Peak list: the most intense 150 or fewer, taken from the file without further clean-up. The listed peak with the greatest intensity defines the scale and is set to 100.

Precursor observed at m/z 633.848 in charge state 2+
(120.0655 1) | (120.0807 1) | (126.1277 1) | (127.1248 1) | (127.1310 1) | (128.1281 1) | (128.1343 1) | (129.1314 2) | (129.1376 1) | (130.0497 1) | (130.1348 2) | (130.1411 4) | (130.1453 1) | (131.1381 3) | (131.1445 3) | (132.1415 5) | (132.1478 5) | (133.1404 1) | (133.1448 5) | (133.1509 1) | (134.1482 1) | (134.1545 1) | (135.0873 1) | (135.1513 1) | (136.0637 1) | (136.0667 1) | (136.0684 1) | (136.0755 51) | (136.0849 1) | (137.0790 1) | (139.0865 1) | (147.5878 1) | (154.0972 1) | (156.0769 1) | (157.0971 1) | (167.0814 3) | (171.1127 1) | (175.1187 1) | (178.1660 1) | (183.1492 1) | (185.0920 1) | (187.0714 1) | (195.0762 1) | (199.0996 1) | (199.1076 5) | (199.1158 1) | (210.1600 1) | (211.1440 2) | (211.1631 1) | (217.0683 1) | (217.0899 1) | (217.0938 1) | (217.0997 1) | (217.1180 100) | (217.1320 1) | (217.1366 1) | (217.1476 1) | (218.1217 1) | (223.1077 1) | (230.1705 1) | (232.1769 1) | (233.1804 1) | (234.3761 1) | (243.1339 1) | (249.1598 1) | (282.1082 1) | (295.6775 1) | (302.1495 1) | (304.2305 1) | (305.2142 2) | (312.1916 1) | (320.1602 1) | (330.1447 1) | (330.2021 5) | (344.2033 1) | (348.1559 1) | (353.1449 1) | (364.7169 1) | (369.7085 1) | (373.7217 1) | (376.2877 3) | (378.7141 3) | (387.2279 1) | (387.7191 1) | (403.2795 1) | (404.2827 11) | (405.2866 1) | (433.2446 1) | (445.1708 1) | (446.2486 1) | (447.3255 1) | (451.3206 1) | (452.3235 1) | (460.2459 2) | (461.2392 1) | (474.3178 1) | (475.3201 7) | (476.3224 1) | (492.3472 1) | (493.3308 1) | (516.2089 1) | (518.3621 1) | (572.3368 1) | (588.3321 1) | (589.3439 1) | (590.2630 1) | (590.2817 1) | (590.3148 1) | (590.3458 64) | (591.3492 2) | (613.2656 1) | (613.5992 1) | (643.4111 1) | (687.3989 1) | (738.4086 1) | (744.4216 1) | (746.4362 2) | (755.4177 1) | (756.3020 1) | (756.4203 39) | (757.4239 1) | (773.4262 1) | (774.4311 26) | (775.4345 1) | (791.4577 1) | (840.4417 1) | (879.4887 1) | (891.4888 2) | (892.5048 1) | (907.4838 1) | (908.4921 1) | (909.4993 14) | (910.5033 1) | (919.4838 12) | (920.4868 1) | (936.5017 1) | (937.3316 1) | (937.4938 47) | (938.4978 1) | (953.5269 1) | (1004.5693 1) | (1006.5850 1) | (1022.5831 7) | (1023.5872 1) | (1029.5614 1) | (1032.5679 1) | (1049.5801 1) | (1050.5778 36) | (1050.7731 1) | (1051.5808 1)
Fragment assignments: 120.07 y1, 126.13 tag reporter, 127.12 tag reporter, 127.13 tag reporter, 128.13 tag reporter, 128.13 tag reporter, 129.13 tag reporter, 129.14 tag reporter, 130.13 tag reporter, 130.14 tag reporter, 130.15 tag reporter, 131.14 tag reporter, 131.14 tag reporter, 132.14 tag reporter, 132.15 tag reporter, 133.14 tag reporter, 133.14 tag reporter, 133.15 tag reporter, 134.15 tag reporter, 134.15 tag reporter, 135.15 tag reporter, 136.08 imm Y, 137.08 imm Y 13C, 157.10 PS-CO internal, 167.08 PS-H2O internal, 183.15 LP-CO internal, 185.09 PS internal, 187.07 AD internal, 199.11 y2-H2O, 211.14 LP internal, 217.12 y2, 305.21 tag ion, 312.19 y3-H2O, 330.14 PSY-H2O internal, 330.20 y3, 348.16 PSY internal, 376.29 a1, 404.28 b1, 405.29 b1 13C, 447.33 a2, 461.24 PSYL internal, 475.32 b2, 476.32 b2 13C, 572.34 b3-H2O, 590.35 b3, 591.35 b3 13C, 687.40 b4, 746.44 a5, 756.42 b5-H2O, 757.42 b5-H2O 13C, 774.43 b5, 775.43 b5 13C, 909.50 a6, 910.50 a6 13C, 919.48 b6-H2O, 920.49 b6-H2O 13C, 937.49 b6, 938.50 b6 13C, 1022.58 a7, 1023.59 a7 13C, 1032.57 b7-H2O, 1050.58 b7, 1051.58 b7 13C
Candidate peptides:
1) (tmtpro)-VADPSYLPT (99%)
Modifications: a TMTpro tag on the N-terminus
Matched intensity: 93%
Bond coverage: 8 of 8
From protein: Guanine nucleotide-binding protein G(q) subunit alpha (Gnaq, P21279)
Position in protein: 167-175
Organism: Mus musculus
Precursor neutral mass: 1265.681 Da
Peptide ends: one end was not made by the enzyme
Order not shown by the fragments: none

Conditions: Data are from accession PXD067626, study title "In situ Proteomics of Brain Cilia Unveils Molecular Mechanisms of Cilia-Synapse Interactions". Sample source (organism): Mus musculus. Conditions of this sample: extract: streptavidin-enriched biotinylated proteins; fraction: fraction 3. The digest was prepared with trypsin. Tandem mass spectra were obtained by HCD.